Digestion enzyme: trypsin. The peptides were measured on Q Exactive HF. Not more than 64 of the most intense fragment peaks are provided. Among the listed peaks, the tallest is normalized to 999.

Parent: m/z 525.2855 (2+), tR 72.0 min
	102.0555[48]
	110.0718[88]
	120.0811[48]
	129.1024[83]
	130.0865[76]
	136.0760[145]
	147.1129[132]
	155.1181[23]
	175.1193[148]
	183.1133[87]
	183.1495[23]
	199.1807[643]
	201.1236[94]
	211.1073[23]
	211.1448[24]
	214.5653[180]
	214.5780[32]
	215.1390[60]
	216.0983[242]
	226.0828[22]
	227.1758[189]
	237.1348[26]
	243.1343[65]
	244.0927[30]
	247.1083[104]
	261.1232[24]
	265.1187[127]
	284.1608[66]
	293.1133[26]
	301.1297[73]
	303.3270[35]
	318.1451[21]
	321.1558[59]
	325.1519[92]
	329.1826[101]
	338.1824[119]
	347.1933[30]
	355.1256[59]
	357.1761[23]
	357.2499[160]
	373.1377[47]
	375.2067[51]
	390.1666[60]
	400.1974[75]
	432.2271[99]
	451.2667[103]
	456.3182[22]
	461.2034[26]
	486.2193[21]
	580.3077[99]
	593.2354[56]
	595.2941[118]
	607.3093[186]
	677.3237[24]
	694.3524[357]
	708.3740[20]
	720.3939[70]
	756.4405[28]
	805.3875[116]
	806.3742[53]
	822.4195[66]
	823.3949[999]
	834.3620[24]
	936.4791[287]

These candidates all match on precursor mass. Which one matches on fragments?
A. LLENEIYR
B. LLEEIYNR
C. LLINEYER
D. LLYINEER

The answer is A. Matched b and y ions stand at 8 for A, 5 for B, 4 for C and 4 for D.

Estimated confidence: 99%
Interpreted peaks:
y1 +R: 175.12
y2 +Y: 338.18
y3 +I: 451.27
y4 +E: 580.31
y5 +N: 694.35
y6 +E: 823.39
y7 +L: 936.48
b2 +LL: 227.18
y2-NH3: 321.16
y5-NH3: 677.32
y6-H2O: 805.39
y6-NH3: 806.37
a2: 199.18
int LE-CO: 215.14
int EN-CO: 216.10
int EN-H2O: 226.08
int LE: 243.13
int EN: 244.09
int ENE-H2O: 355.13
int LEN: 357.18
int ENE: 373.14
int LENE: 486.22
imm. E: 102.06
imm. Y: 136.08
Apparently also in the isolation window: EVNLYGPMK [z=2] - y1 147.11, y3 375.21, y4 432.23, y5 595.29, y6 708.37, y7 822.42